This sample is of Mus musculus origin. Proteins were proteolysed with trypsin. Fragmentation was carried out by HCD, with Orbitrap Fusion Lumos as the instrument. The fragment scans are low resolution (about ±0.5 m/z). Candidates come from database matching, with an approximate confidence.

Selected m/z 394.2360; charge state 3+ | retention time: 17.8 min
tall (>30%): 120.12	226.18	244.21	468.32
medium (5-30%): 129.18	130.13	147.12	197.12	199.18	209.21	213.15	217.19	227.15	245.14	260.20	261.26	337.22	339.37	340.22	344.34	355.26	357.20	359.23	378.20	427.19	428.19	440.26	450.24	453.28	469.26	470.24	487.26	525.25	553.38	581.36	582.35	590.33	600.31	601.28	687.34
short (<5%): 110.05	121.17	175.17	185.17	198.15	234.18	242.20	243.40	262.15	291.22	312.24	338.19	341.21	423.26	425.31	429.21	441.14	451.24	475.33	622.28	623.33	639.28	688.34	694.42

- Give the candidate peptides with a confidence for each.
  1) KPEIILQDPK 99%

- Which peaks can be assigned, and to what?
  147.12  y1
244.21  y2
359.23  y3
487.26  y4
600.31  y5
357.20  y6++
226.18  b2
355.26  b3
468.32  b4
581.36  b5
291.22  b5++
694.42  b6
129.18  y1-H2O
337.22  b3-H2O
450.24  b4-H2O
440.26  a4
582.35  b5 iso1
601.28  y5 iso1